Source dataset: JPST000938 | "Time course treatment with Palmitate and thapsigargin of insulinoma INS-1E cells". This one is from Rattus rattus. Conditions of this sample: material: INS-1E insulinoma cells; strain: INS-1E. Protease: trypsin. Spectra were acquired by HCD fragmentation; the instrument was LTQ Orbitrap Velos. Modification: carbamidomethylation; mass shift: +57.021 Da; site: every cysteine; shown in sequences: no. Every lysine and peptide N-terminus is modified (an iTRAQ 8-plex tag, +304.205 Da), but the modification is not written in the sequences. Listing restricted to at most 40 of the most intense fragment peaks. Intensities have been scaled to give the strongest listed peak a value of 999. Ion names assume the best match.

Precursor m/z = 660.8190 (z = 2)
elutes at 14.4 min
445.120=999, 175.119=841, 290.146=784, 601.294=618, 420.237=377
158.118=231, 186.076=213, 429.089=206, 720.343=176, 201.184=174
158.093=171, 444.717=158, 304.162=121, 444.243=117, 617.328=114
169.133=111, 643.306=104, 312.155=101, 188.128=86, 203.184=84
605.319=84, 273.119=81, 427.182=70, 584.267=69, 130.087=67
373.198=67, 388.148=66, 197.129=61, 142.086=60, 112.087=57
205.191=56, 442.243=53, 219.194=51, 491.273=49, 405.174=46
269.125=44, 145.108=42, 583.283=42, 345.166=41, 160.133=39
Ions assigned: {"immonium R-NH3": 112.087, "y1-NH3": 158.093, "int. PV-CO": 169.133, "y1": 175.119, "int. PV": 197.129, "y2-NH3": 273.119, "y2": 290.146, "int. DPV": 312.155, "y3-NH3": 388.148, "y3": 405.174, "b1": 420.237, "int. DPVD": 427.182, "b2": 491.273, "y5-H2O": 583.283, "y5-NH3": 584.267, "y5": 601.294, "b3": 605.319, "b4": 720.343}
Candidates, best first: {"DANDPVDDR": 0.99}
Modified residues: only the fixed ones | Formula: C46[13C]7H85N16[15N]O22 | Matched intensity: 55% | Cleavages seen: 7 of 8